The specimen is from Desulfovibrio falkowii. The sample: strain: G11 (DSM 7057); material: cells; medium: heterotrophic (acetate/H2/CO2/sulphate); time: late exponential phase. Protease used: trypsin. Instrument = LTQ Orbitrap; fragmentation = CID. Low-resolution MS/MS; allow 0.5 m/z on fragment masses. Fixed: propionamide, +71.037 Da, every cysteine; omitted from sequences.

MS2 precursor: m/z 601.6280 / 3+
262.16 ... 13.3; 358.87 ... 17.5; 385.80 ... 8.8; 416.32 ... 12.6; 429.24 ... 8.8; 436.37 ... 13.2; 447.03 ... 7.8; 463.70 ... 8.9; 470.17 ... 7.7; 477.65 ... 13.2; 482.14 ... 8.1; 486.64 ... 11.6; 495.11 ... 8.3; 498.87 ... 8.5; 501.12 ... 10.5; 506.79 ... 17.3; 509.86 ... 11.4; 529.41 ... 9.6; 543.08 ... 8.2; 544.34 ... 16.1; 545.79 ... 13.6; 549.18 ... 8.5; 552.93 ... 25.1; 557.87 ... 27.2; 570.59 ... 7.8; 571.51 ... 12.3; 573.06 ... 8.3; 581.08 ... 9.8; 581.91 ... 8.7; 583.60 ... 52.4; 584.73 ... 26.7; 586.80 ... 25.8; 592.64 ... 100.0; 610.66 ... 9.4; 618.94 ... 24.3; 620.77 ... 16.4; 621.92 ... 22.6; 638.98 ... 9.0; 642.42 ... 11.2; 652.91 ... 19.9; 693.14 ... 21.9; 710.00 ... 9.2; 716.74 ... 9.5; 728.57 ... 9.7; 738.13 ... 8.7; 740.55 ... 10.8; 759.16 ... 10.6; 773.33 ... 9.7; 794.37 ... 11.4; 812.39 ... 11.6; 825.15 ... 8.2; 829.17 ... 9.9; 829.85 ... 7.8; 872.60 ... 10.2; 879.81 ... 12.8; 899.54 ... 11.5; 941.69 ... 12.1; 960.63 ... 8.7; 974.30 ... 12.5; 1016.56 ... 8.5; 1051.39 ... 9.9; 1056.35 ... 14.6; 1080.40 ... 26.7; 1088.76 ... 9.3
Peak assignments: 358.87 (y7^2) | 385.80 (b8^2) | 429.24 (b9^2 or a5) | 544.34 (b11^2) | 583.60 (b12-H2O^2) | 592.64 (b12^2) | 738.13 (y14^2) | 794.37 (y15^2) | 829.17 (b17^2) | 829.85 (y16^2)
What it could be:
1) GSALKALESDDPNSAEAK, very strong
Monoisotopic mass: 1801.8694 Da; Precursor error: -4.0 ppm; Explained intensity: 26%; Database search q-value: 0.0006; Protein match: Elongation factor Tu (tuf, A0ABQ0E6E8)